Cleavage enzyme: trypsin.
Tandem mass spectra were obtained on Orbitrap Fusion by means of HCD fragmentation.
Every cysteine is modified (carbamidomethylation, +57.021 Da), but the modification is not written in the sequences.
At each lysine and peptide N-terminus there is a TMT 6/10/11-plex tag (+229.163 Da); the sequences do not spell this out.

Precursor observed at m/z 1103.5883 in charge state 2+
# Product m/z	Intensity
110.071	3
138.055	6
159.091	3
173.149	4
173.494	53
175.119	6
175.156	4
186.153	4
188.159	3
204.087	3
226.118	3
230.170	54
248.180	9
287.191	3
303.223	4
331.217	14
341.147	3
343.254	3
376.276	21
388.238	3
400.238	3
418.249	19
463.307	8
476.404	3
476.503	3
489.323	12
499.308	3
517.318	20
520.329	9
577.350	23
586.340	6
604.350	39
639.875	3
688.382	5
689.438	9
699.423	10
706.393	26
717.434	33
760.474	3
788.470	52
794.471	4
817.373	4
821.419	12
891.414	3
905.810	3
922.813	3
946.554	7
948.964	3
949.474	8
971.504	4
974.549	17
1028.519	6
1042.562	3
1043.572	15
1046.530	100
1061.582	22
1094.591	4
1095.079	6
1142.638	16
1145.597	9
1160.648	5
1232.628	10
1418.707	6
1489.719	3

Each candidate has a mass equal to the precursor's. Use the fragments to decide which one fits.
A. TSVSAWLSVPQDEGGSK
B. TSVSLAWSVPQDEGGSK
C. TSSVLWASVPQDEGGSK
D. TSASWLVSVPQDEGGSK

Answer: B

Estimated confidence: 0.99
Explained peaks: y8 (1046.530), intact tag (230.170), b6 (788.470), b4 (604.350), b5 (717.434), y5 (706.393), y4 (577.350), b8 (1061.582), y1 (376.276), b3 (517.318), b2 (418.249), b7 (974.549), b9-H2O (1142.638), b8-H2O (1043.572), b1 (331.217), y6 (821.419), a3 (489.323), y10 (1232.628), b5-H2O (699.423), y9 (1145.597), a5 (689.438), y3 (520.329), y2 (463.307), y7 (949.474), a7 (946.554), y11 (1418.707), precursor-NH3++ (1095.079), y8-H2O (1028.519), b4-H2O (586.340), b9 (1160.648), y5-H2O (688.382), a1 (303.223), precursor-H2O++ (1094.591), b2-H2O (400.238), a6 (760.474), internal PQD (341.147), b3-H2O (499.308), internal PQ (226.118), imm(W) (159.091)